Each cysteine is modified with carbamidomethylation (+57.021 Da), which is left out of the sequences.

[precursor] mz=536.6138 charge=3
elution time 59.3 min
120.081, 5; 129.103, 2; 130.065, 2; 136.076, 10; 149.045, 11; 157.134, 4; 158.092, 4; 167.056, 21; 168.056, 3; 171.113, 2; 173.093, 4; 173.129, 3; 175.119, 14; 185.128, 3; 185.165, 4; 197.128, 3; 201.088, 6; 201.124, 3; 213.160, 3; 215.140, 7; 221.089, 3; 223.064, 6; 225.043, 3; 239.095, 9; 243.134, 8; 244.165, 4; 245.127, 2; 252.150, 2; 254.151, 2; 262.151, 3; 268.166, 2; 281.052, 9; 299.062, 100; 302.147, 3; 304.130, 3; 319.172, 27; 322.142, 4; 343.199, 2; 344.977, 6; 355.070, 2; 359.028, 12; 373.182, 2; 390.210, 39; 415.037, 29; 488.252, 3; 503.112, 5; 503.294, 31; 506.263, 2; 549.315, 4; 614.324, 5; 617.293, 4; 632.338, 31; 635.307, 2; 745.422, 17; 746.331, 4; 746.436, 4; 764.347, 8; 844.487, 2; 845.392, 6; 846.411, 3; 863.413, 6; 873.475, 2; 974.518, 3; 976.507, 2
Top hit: YGTLAEEVLELAGSR
Confidence in the match: 99%
PTMs: none
Calculated mass: 1606.8203 Da
Mass error: -0.4 ppm
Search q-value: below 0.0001
Protein's organism: Frankia alni
Residues the ladder does not order: Y1-G2, L4-A5
Peaks accounted for:
- 136.076: imm(Y)
- 157.134: int(LA-CO)
- 158.092: y1-NH3
- 173.093: int(AE-CO)
- 175.119: y1
- 185.128: int(LA)
- 185.165: int(VL-CO)
- 197.128: int(TL-H2O)
- 201.088: int(AE)
- 213.160: int(VL)
- 215.140: int(TL)
- 221.089: b2
- 243.134: int(LE)
- 245.127: y2-NH3
- 252.150: y5²⁺
- 262.151: y2
- 302.147: y3-NH3
- 304.130: b3-H2O
- 319.172: y3
- 322.142: b3
- 343.199: int(GTLA)
- 373.182: y4-NH3
- 390.210: y4
- 488.252: b5-H2O
- 503.294: y5
- 506.263: b5
- 614.324: y6-H2O
- 617.293: b6-H2O
- 632.338: y6
- 635.307: b6
- 745.422: y7
- 746.331: b7-H2O
- 764.347: b7
- 844.487: y8
- 863.413: b8
- 976.507: b9

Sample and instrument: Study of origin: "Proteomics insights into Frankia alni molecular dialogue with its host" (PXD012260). This one is from Frankia alni ACN14a. The sample: strain: ACN14a. Digestion was done with trypsin. Acquisition instrument: Q Exactive.